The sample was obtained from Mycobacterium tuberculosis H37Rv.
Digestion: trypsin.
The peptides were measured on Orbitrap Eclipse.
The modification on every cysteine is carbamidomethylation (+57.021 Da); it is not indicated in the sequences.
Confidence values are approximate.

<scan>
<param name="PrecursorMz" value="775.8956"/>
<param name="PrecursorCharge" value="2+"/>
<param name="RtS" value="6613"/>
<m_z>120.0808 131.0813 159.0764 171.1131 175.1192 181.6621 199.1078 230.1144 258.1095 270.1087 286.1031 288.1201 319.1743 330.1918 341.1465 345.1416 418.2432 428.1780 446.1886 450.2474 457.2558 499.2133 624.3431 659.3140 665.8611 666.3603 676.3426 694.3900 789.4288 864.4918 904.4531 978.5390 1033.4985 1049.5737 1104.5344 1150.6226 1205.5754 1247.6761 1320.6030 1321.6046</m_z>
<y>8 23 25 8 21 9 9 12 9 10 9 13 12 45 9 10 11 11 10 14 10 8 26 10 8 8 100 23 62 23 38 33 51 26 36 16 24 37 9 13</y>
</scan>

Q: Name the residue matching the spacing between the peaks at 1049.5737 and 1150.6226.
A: The difference is 101.0489, which corresponds to threonine (T), residue mass 101.0477.

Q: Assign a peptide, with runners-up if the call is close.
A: DSTPTANGIYIVGSR
Estimated confidence: 0.99
Also possible: none

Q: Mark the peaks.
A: 175.1192 is y(1) | 286.1031 is b(3)-H2O | 319.1743 is y(3) | 418.2432 is y(4) | 624.3431 is y(12)++ | 665.8611 is y(13)-H2O++ | 666.3603 is y(13)-H2O++ iso1 | 694.3900 is y(6) | 864.4918 is y(8) | 978.5390 is y(9) | 1049.5737 is y(10) | 1150.6226 is y(11) | 1247.6761 is y(12)
Apparently also in the isolation window: SAADTAEDLPEQFR (2+), giving 159.0764 is b(2) | 230.1144 is b(3) | 345.1416 is b(4) | 446.1886 is b(5) | 450.2474 is y(3) | 676.3426 is y(5) | 789.4288 is y(6) | 904.4531 is y(7) | 1033.4985 is y(8) | 1104.5344 is y(9) | 1205.5754 is y(10) | 1320.6030 is y(11)